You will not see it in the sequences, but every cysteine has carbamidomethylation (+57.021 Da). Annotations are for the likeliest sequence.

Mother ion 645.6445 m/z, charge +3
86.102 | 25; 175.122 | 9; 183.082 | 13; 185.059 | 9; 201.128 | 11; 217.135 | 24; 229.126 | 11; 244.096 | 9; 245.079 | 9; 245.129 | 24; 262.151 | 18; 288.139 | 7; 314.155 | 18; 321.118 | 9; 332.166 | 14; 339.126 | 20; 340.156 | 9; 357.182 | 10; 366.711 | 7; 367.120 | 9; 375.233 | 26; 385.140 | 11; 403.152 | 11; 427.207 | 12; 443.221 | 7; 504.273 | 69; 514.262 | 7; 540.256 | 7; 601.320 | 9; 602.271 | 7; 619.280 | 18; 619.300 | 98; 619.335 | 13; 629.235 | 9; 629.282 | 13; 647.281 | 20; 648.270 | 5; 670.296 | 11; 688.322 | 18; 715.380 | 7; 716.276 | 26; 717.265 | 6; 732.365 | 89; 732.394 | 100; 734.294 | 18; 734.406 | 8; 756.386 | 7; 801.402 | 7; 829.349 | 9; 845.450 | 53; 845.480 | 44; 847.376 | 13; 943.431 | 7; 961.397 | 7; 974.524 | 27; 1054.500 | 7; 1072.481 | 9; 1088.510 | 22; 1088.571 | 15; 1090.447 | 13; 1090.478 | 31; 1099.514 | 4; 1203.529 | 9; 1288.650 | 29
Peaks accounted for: 175.122 y(1); 245.079 DE internal; 245.129 y(2)-NH3; 262.151 y(2); 375.233 y(3); 385.140 b(4)-H2O; 403.152 b(4); 504.273 y(4); 601.320 y(10) 2+; 602.271 y(5)-NH3; 619.300 y(5); 716.276 b(7)-H2O; 732.394 y(6); 734.294 b(7); 845.480 y(7); 847.376 b(8); 943.431 b(9)-H2O; 974.524 y(8); 1088.571 y(9); 1090.478 b(10); 1288.650 y(11)
Proposed sequence: EASDPFSLNELLDELSR, very strong, 99%
Chemical formula: C83H131N21O32; Calculated monoisotopic mass: 1933.9269 Da; Mass error: -7.9 ppm; Share of listed intensity explained: 50%; Bonds covered: 12 of 16; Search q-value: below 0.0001; Organism: Homo sapiens

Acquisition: The analysed material came from Homo sapiens. Sample conditions: strain: 201B7 induced pluripotent stem cell line (passage 32); material: cell lysate tryptic digest. For digestion, trypsin was used. MS used: TripleTOF 5600.